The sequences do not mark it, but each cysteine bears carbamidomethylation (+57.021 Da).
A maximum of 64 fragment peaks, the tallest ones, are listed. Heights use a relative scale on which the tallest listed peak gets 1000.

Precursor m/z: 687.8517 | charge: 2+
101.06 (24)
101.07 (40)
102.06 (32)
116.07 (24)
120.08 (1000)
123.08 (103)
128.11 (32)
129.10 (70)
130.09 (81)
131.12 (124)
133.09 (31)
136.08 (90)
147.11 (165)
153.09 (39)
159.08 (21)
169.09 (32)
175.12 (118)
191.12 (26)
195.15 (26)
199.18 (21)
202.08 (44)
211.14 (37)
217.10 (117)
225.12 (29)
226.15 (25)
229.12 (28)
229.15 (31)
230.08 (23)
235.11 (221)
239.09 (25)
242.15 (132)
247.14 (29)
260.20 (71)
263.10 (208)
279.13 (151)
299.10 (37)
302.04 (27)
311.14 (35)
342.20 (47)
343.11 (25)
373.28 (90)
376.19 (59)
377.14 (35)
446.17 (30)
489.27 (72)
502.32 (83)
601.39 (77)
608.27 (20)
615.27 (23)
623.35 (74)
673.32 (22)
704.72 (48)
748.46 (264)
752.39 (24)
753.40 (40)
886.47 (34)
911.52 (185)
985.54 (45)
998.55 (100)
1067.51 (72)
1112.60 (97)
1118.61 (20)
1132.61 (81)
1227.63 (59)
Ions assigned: y1+ = 147.11, y2+ = 260.20, y3+ = 373.28, y4+ = 502.32, y5+ = 601.39, y6+ = 748.46, y7+ = 911.52, y8+ = 998.55, y9+ = 1112.60, y10+ = 1227.63, b2+ = 263.10, b3+ = 377.14, y1-H2O+ = 129.10, y1-NH3+ = 130.09, b4-H2O+ = 446.17, a2+ = 235.11, int NS = 202.08, int VE = 229.12, int DN = 230.08, int FV = 247.14, int YF = 311.14, int VEL = 342.20, int FVE = 376.19, int FVEL = 489.27, E immonium = 102.06, F immonium = 120.08, Y immonium = 136.08
First choice: FDNSYFVELLK
Probability correct: 99%
Monoisotopic mass: 1373.6867 Da
Error: +1.5 ppm
Cleavages seen: 10 of 10
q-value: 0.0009
Measured neutral mass: 1373.689 Da

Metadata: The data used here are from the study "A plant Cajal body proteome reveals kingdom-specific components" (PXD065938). Source organism: Nicotiana benthamiana. Recorded for this sample: material: leaf; extract: streptavidin-enriched biotinylated proteins; treatment: biotin labelling; method: Q Exactive HF, top7; pooled peak list. Cleavage enzyme: trypsin. Multiply charged fragments may be listed at their singly charged m/z, since the data were charge-deconvoluted.